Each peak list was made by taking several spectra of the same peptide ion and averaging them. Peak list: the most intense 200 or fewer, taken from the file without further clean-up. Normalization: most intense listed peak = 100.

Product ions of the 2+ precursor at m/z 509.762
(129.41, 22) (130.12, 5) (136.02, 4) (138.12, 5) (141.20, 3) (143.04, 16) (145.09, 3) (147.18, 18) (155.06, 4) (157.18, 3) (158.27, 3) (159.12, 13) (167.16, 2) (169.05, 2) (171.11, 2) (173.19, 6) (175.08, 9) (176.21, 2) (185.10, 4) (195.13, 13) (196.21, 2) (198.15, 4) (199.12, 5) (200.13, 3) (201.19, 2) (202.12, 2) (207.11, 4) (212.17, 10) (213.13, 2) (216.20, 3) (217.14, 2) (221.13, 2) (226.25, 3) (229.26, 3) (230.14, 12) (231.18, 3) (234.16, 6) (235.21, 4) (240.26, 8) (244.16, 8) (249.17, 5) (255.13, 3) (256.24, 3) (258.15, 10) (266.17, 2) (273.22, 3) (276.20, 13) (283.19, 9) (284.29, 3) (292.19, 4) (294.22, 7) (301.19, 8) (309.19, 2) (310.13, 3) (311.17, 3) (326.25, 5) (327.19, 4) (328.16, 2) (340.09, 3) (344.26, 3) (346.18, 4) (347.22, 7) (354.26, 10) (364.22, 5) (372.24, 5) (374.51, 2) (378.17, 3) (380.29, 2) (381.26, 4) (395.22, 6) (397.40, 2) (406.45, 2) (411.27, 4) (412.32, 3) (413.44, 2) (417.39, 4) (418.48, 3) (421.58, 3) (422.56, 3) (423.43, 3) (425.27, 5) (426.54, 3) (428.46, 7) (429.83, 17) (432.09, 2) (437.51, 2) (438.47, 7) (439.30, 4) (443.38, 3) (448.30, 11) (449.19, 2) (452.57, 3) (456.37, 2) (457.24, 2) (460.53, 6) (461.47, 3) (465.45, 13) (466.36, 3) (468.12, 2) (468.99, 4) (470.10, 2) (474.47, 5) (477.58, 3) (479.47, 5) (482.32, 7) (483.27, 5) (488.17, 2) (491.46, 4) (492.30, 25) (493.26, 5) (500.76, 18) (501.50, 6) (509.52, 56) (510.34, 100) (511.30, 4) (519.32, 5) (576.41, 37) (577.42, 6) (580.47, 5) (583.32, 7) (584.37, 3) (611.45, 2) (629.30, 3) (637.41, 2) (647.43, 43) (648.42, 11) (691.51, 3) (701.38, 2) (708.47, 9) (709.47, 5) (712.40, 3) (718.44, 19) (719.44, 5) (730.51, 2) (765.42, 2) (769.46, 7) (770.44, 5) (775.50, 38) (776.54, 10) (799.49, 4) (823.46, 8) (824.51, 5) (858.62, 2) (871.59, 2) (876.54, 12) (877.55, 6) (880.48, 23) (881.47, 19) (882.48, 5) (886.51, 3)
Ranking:
1. AATGAAGATAEK (very strong, 99%)
PTMs: none
Chemical formula: C41H71N13O17
Theoretical neutral mass: 1017.5091 Da
Cleavages seen: 11 of 11
Fragment annotation: y1-NH3+ 130.12; b2+ 143.04; y1+ 147.18; a3+ 216.20; b3-H2O+ 226.25; b3+ 244.16; a4+ 273.22; y2+ 276.20; b4-H2O+ 283.19; b4+ 301.19; a5+ 344.26; y3+ 347.22; b5-H2O+ 354.26; b5+ 372.24; b6-H2O+ 425.27; b6+ 443.38; y4+ 448.30; y4+ M+1 449.19; y11++ 474.47; b7-H2O+ 482.32; prec-H2O++ 500.76; y5+ 519.32; y6+ 576.41; y6+ M+1 577.42; y7+ 647.43; y7+ M+1 648.42; y8-NH3+ 701.38; y8+ 718.44; y8+ M+1 719.44; y9+ 775.50; y9+ M+1 776.54; y10+ 876.54; y10+ M+1 877.55

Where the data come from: In terms of species, the sample is from Zea mays. Fragmentation technique: HCD. Fragment m/z values are accurate only to about 0.5.